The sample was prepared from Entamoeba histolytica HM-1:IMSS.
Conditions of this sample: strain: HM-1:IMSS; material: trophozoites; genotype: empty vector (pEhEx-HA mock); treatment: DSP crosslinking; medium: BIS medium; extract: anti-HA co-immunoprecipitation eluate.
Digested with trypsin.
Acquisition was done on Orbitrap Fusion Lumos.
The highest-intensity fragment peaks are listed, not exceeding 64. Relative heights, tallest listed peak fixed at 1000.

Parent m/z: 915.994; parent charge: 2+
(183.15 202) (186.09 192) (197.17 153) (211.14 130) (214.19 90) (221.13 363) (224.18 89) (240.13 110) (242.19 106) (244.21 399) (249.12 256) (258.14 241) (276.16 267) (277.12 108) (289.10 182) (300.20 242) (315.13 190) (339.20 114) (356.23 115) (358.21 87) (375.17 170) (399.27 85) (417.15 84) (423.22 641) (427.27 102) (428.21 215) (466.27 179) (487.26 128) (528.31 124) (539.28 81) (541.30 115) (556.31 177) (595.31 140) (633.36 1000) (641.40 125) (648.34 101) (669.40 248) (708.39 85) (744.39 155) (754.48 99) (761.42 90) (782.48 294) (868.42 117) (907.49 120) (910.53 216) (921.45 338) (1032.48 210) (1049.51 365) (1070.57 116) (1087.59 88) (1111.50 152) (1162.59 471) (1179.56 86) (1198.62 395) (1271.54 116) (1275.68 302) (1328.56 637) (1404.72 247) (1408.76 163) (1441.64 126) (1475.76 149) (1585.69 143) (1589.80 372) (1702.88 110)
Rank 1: KINAELLQC(cam)QPIFEK [99%]
Modified residues: carbamidomethylation on C9 | Calculated mass: 1829.9710 Da | Bonds covered: 13 of 14 | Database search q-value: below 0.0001 | Protein match: 60S ribosomal protein L18a (EHI_035600, C4LXZ0) | Location: 49-63 | Taxon: Entamoeba histolytica | Precursor neutral mass: 1829.973 Da | Residues whose order the peaks leave open: E14-K15
Marked peaks: 183.15 (internal PI-28), 186.09 (internal NA), 211.14 (internal PI), 214.19 (a2), 224.18 (b2-18), 242.19 (b2), 249.12 (internal FE-28), 258.14 (y2-18), 276.16 (y2), 277.12 (internal FE), 289.10 (internal QC(cam)), 315.13 (internal NAE), 339.20 (b3-17), 356.23 (b3), 358.21 (internal PIF), 399.27 (a4), 417.15 (internal QC(cam)Q), 423.22 (y3), 427.27 (b4), 428.21 (internal INAE), 487.26 (internal PIFE), 528.31 (a5), 539.28 (b5-17), 556.31 (b5), 633.36 (y5), 641.40 (a6), 648.34 (b11^2+), 669.40 (b6), 744.39 (y6-17), 754.48 (a7), 761.42 (y6), 782.48 (b7), 907.49 (precursor-17^2+), 910.53 (b8), 921.45 (y7), 1032.48 (y8-17), 1049.51 (y8), 1070.57 (b9), 1162.59 (y9), 1198.62 (b10), 1275.68 (y10), 1404.72 (y11), 1408.76 (b12), 1475.76 (y12), 1589.80 (y13), 1702.88 (y14)